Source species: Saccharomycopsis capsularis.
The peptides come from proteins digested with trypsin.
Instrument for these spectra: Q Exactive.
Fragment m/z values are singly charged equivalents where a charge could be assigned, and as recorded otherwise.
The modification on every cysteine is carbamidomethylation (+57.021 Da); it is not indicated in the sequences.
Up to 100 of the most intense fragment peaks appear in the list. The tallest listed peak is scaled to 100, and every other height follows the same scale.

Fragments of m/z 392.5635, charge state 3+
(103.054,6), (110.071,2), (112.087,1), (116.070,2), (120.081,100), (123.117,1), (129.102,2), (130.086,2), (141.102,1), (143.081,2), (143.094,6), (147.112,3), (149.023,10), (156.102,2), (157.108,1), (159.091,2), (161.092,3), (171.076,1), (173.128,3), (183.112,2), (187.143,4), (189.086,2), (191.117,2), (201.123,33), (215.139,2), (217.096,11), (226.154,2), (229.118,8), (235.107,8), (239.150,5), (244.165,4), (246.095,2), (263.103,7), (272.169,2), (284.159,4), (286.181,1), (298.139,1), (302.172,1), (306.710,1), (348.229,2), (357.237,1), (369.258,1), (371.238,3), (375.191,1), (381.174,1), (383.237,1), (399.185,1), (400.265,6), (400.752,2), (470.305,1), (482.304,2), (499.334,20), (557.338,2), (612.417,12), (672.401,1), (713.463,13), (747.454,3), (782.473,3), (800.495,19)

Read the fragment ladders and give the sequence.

Precursor: m/z 392.5635; charge: 3+; neutral mass: 1174.669 Da.

Start at 19.018 (water plus a proton) and follow the y series from the C-terminus:
y1 147.112: +128.094 = K
y2 244.165: +97.053 = P
y3 400.265: +156.100 = R
y4 499.334: +99.069 = V
y5 612.417: +113.083 = L/I
y6 713.463: +101.046 = T
y7 800.495: +87.032 = S
What remains between the final y ion and the whole peptide (MH+)? 375.18 = an unread stretch

The steps fix <gap 375.18>STLVRPK, where a mass stands for residues that they leave open. Any L could be I.

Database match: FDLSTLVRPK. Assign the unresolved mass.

375.18 Da is FDL, whose residues add up to 375.179.
Calculated mass 1174.671 Da; observed 1174.669 Da.

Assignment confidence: firm, 99%
What each peak is: immonium R-NH3 at 112.087; immonium F at 120.081; y1-H2O at 129.102; y1-NH3 at 130.086; y1 at 147.112; internal ST-CO at 161.092; internal ST-H2O at 171.076; internal LS-CO at 173.128; internal LS-H2O at 183.112; internal TL-CO at 187.143; internal ST at 189.086; internal LS at 201.123; internal TL at 215.139; y2-H2O at 226.154; internal DL at 229.118; a2 at 235.107; y2 at 244.165; b2 at 263.103; internal LST-H2O at 284.159; internal LST at 302.172; y5^2 at 306.710; y6-H2O^2 at 348.229; y6^2 at 357.237; internal LVR at 369.258; y3-NH3 at 383.237; y3 at 400.265; y7^2 at 400.752; internal TLVR at 470.305; y4-NH3 at 482.304; y4 at 499.334; y5 at 612.417; y6 at 713.463; y7 at 800.495